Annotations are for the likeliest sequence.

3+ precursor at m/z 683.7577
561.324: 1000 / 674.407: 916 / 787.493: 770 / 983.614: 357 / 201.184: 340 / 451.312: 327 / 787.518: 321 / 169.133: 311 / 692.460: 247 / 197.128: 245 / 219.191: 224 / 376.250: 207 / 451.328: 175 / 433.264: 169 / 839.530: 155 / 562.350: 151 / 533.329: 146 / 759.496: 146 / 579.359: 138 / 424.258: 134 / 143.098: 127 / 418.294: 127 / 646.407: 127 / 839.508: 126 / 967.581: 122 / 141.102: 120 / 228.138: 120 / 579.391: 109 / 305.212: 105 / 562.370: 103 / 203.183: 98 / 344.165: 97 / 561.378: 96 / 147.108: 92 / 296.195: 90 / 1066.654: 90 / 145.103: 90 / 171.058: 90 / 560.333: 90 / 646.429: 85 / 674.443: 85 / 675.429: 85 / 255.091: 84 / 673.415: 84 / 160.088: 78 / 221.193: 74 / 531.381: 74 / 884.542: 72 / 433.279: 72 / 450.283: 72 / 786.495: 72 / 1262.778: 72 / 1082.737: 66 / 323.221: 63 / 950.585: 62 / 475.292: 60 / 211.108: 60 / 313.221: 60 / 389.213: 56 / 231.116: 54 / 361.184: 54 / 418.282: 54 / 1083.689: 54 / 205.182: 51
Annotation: 451.312 (y1 +K[iTRAQ8plex]), 692.460 (y3 +LQ), 839.530 (y4 +F), 967.581 (y5 +Q), 1066.654 (y6 +V), 1262.778 (y8 +PV), 376.250 (b1 +[iTRAQ8plex]-A), 433.264 (b2 +G), 561.324 (b3 +Q), 674.407 (b4 +L), 787.493 (b5 +L), 884.542 (b6 +P), 983.614 (b7 +V), 562.350 (y2-NH3), 674.443 (y3-H2O), 675.429 (y3-NH3), 533.329 (a3), 759.496 (a5), 169.133 (internal-PV-CO), 197.128 (internal-PV), 296.195 (internal-PVV), 389.213 (internal-QFL), 305.212 (tag ion)
Sequence: [iTRAQ8plex]-AGQLLPVVQFLQK[iTRAQ8plex], confident
Chemical formula: C82[13C]14H161N23[15N]2O23; Calculated monoisotopic mass: 2048.2608 Da; Mass error: -4.6 ppm; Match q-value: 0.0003; Protein: Periodic tryptophan protein 2 homolog (Pwp2, Q8BU03); Position in protein: 838-850; Residues the ladder does not order: L11-Q12

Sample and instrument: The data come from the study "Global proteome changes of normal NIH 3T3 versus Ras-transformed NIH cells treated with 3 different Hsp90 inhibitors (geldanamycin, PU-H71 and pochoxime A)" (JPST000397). Taxonomy: Mus musculus. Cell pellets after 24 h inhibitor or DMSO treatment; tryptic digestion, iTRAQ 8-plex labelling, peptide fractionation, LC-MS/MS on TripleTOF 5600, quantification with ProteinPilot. Recorded for this sample: material: cultured fibroblast cells; time: 24 h treatment; medium: DMEM with 10% fetal bovine serum; mixed in run: normal NIH-3T3 and Ras-transformed NIH-3T3 cells treated with vehicle (DMSO), geldanamycin, PU-H71 or pochoxime A. Enzyme used for proteolysis: trypsin. Instrument | TripleTOF 5600.